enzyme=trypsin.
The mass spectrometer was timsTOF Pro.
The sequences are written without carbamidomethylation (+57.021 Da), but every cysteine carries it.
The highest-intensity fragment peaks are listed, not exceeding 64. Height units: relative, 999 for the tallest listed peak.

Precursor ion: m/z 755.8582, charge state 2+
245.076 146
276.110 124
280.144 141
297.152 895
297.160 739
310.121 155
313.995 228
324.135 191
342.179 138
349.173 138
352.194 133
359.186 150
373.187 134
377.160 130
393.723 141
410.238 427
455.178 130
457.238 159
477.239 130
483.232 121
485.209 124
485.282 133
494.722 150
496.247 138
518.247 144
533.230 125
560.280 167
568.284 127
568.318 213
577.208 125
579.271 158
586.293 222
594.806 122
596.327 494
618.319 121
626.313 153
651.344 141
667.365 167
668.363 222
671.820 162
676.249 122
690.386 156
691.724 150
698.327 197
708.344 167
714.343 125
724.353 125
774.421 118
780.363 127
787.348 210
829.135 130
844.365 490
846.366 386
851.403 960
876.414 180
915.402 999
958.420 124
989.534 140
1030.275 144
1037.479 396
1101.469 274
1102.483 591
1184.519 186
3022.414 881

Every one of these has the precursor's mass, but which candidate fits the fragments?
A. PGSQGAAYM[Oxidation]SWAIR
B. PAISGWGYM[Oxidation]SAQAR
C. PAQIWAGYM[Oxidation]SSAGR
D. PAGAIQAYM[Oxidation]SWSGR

C.

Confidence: firm, 99%
Fragment ions:
  297.152 b_3
  373.187 y_4-NH3
  410.238 b_4
  477.239 y_5
  560.280 y_6-CH4SO
  596.327 b_5
  667.365 b_6
  671.820 y_12++
  698.327 y_13-H2O++
  780.363 y_8-CH4SO
  787.348 y_7
  844.365 y_8
  851.403 y_9-CH4SO
  915.402 y_9
  1037.479 y_10-CH4SO
  1101.469 y_10